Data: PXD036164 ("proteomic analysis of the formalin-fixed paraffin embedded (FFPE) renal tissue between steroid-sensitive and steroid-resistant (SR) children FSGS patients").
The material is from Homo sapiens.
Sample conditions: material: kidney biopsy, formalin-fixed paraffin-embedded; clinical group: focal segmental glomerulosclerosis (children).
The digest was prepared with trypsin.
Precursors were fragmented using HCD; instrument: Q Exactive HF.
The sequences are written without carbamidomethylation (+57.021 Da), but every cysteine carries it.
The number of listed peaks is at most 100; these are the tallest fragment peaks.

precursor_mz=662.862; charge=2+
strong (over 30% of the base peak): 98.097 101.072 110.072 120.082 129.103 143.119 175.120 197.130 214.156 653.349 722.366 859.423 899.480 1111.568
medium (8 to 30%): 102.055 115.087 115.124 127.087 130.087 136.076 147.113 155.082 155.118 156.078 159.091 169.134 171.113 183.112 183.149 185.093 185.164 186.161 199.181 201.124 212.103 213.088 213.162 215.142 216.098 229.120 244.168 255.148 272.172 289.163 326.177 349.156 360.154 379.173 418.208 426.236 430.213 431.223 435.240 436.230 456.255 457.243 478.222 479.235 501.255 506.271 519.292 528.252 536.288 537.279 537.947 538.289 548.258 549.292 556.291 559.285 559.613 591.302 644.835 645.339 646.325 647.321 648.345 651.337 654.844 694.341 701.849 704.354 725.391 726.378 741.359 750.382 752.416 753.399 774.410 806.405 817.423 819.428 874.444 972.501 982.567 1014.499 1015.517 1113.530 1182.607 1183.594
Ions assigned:
- 175.120: y1 +R
- 272.172: y2 +P
- 506.271: y4 +YA
- 653.349: y5 +F
- 752.416: y6 +V
- 899.480: y7 +F
- 1014.499: y8 +D
- 1111.568: y9 +P
- 556.291: y9²⁺
- 1182.607: y10 +A
- 214.156: b2 +K(+14.02)A
- 426.236: b4 +PD
- 819.428: b7 +FVF
- 255.148: y2-NH3
- 326.177: y3-NH3
- 197.130: b2-NH3
- 115.124: a1
- 186.161: a2
- 479.235: int FYAP
- 120.082: imm(F)
- 136.076: imm(Y)
Proposed sequence: K(+14.02)APDFVFYAPR (fairly high)
Chemical formula: C65H93N15O15
Intensity explained: 30%
Cleavages seen: 9 of 10
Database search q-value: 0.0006
Order taken from the database: Y8-A9